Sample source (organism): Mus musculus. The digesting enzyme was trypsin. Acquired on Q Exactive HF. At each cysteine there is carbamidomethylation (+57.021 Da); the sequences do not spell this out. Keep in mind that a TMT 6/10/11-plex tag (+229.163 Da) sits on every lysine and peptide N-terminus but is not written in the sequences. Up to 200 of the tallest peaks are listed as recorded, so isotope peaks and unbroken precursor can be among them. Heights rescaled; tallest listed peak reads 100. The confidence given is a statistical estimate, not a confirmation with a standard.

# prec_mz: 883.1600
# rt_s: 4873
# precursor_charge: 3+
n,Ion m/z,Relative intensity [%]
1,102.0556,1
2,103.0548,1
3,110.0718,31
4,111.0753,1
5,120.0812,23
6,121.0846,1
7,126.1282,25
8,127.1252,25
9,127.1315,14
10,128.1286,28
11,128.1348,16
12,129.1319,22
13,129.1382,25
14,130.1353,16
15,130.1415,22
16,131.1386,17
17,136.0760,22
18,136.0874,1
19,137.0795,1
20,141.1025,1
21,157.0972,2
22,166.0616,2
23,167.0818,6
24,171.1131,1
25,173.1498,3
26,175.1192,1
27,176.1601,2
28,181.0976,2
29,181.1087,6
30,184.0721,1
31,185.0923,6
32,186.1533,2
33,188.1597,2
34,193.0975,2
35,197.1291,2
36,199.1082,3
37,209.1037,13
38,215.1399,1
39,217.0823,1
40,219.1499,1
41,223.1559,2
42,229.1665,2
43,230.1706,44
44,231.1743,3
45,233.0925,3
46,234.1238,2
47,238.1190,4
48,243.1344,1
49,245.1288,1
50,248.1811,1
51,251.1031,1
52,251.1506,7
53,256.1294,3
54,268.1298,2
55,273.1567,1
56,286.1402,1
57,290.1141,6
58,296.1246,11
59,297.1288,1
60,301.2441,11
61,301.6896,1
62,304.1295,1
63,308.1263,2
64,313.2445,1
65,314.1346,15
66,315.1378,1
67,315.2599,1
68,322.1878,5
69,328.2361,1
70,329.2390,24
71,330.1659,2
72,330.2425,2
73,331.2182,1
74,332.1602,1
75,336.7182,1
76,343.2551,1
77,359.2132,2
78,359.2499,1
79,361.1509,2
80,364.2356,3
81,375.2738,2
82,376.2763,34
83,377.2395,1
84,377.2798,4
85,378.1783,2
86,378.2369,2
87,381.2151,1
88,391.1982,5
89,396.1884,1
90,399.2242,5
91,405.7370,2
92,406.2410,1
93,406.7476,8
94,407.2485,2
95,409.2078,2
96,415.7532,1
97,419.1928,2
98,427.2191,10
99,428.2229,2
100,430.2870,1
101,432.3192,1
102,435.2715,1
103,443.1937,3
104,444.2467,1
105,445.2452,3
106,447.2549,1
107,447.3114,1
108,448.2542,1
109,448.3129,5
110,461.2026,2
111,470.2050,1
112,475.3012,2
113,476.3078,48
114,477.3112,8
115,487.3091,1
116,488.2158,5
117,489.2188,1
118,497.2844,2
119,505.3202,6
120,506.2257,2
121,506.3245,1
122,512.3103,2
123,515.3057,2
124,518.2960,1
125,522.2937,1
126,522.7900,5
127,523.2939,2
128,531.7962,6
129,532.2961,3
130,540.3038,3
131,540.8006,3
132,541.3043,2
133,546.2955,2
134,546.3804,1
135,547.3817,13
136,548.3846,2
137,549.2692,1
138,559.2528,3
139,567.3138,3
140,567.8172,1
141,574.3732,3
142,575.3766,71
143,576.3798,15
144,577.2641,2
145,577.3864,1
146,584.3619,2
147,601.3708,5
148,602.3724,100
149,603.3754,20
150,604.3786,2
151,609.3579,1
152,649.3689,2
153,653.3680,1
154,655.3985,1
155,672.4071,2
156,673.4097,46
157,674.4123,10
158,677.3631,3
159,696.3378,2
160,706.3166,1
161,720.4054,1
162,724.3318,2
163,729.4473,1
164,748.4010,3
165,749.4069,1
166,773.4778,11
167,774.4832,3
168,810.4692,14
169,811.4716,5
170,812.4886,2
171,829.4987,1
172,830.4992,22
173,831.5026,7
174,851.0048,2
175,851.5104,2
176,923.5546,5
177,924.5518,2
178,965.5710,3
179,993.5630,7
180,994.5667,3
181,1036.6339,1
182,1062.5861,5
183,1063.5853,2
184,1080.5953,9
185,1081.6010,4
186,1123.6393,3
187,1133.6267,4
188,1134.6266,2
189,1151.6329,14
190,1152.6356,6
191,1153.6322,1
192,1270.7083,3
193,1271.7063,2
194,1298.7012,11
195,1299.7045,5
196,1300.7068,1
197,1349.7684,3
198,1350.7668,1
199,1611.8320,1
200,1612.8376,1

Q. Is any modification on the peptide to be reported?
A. No, none to report.

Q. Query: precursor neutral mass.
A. Result 2646.458 Da; calc: (m/z − 1.00728) × 3.

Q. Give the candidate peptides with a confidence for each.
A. VFVPTGYSAFPSEILHAPEK
Assignment confidence: 0.99
Other possibilities: none close

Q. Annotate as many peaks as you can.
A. y(1) at 376.2763, y(2) at 505.3202, y(3) at 602.3724, y(3)(2+) at 301.6896, y(4) at 673.4097, y(5) at 810.4692, y(5)(2+) at 405.7370, y(6) at 923.5546, y(7) at 1036.6339, y(10) at 1349.7684, b(1) at 329.2390, b(2) at 476.3078, b(3) at 575.3766, b(5) at 773.4778, b(6) at 830.4992, b(7) at 993.5630, b(8) at 1080.5953, b(9) at 1151.6329, b(10) at 1298.7012, b(13) at 1611.8320, y(1)-NH3 at 359.2499, y(2)-H2O at 487.3091, y(3)-H2O at 584.3619, y(4)-H2O at 655.3985, b(6)-H2O at 812.4886, b(8)-H2O at 1062.5861, b(9)-H2O at 1133.6267, a(1) at 301.2441, a(2) at 448.3129, a(3) at 547.3817, a(7) at 965.5710, a(9) at 1123.6393, a(10) at 1270.7083, internal PS-CO at 157.0972, internal PS-H2O at 167.0818, internal PT-CO at 171.1131, internal PT-H2O at 181.0976, internal HA-CO at 181.1087, internal PS at 185.0923, internal VP at 197.1291, internal PT at 199.1082, internal HA at 209.1037, internal EI-CO at 215.1399, internal SE at 217.0823, internal LH-CO at 223.1559, internal YS-H2O at 233.0925, internal PTG-H2O at 238.1190, internal EI at 243.1344, internal FP at 245.1288, internal YS at 251.1031, internal LH at 251.1506, internal PTG at 256.1294, internal GYS-H2O at 290.1141, internal PSE-H2O at 296.1246, internal GYS at 308.1263, internal PSE at 314.1346, internal LHA at 322.1878, internal SEI at 330.1659, internal FPS at 332.1602, internal ILH at 364.2356, internal PTGY at 419.1928, internal PSEI at 427.2191, internal ILHA at 435.2715, internal FVPT at 445.2452, internal FPSE at 461.2026, internal PTGYS at 506.2257, internal PSEIL at 540.3038, internal PTGYSA at 577.2641, internal PSEILH at 677.3631, E immonium at 102.0556, H immonium at 110.0718, F immonium at 120.0812, Y immonium at 136.0760, cleaved tag at 230.1706, reporter at 126.1282, reporter at 127.1252, reporter at 127.1315, reporter at 128.1286, reporter at 128.1348, reporter at 129.1319, reporter at 129.1382, reporter at 130.1353, reporter at 130.1415, reporter at 131.1386, H immonium+i at 111.0753, F immonium+i at 121.0846, Y immonium+i at 137.0795, cleaved tag+i at 231.1743, internal PSE-H2O+i at 297.1288, internal PSE+i at 315.1378, b(1)+i at 330.2425, y(1)+i at 377.2798, y(5)(2+)+i at 406.2410, internal PSEI+i at 428.2229, b(2)+i at 477.3112, y(2)+i at 506.3245, internal PSEIL+i at 541.3043, a(3)+i at 548.3846, b(3)+i at 576.3798, b(3)+2i at 577.3864, y(3)+i at 603.3754, y(3)+2i at 604.3786, y(4)+i at 674.4123, b(5)+i at 774.4832, y(5)+i at 811.4716, b(6)+i at 831.5026, y(6)+i at 924.5518, b(7)+i at 994.5667, b(8)-H2O+i at 1063.5853, b(8)+i at 1081.6010, b(9)-H2O+i at 1134.6266, b(9)+i at 1152.6356, b(9)+2i at 1153.6322, a(10)+i at 1271.7063, b(10)+i at 1299.7045, b(10)+2i at 1300.7068, y(10)+i at 1350.7668, b(13)+i at 1612.8376

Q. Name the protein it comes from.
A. Epoxide hydrolase 1 (Ephx1, Q9D379), residues 392 to 411.

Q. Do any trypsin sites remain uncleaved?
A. No, none.

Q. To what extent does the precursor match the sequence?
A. Compared with the calculated m/z (883.1560), the error amounts to +4.5 ppm.